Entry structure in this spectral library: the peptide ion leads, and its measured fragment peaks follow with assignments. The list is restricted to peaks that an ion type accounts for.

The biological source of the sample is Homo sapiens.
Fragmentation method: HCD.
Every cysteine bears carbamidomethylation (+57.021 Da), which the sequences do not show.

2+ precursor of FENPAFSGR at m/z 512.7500
120.082	61	immonium F
175.122	2	y1
212.105	4	internal-NP
249.126	43	a2
277.121	78	b2
317.672	16	y6^2
319.177	10	y3
366.179	3	y7-NH3^2
374.695	30	y7^2
391.165	28	b3
466.248	17	y4
503.746	4	precursor-H2O^2
537.286	14	y5
634.338	100	y6
748.382	72	y7
877.420	8	y8
How sure: very strong, 99%

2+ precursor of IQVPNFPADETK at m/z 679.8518
120.081	20	immonium F
129.103	4	y1-H2O
130.087	2	y1-NH3
147.113	4	y1
200.140	3	internal-QV-CO
212.103	11	internal-PN
214.155	2	a2
225.124	26	b2-NH3
228.135	2	internal-QV
242.150	100	b2
248.161	4	y2
284.125	4	internal-PAD
341.219	10	b3
359.174	6	internal-PNF
377.202	2	y3
413.167	5	internal-PADE
431.193	3	internal-FPAD
492.231	6	y4
509.746	3	y9^2
514.212	2	internal-PADET
660.321	36	y6
807.388	10	y7
921.430	6	y8
1000.481	3	y9-H2O
1018.485	52	y9
1117.552	10	y10
How sure: very strong, 99%

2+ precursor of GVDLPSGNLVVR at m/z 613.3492
129.103	16	a2
157.097	16	b2
175.119	5	y1
185.092	2	internal-PS
272.124	46	b3
357.214	6	a4
385.209	2	b4
421.248	16	y8^2
657.404	6	y6
744.436	13	y7
823.478	2	y8-H2O
824.467	4	y8-NH3
841.489	100	y8
954.581	3	y9
1069.608	5	y10
How sure: very strong, 99%

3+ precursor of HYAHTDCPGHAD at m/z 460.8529
110.071	100	immonium H
133.042	6	immonium C(cam)
134.045	7	y1
136.075	6	immonium Y
205.082	11	y2
255.116	11	b4^2
273.134	7	a2
292.140	4	internal-PGH
301.129	8	b2
305.637	6	b5^2
342.139	5	y3
354.152	10	b3-H2O
363.150	14	b6^2
372.162	9	b3
434.161	4	b7-H2O^2
443.167	10	b7^2
454.846	20	precursor-H2O^3
481.229	4	a4
496.215	15	y5
505.190	2	y9^2
509.221	7	b4
511.201	4	b9-H2O^2
520.205	14	b9^2
579.729	2	b10-H2O^2
622.241	2	y11^2
656.244	5	y6
771.270	5	y7
872.324	2	y8
How sure: very strong, 99%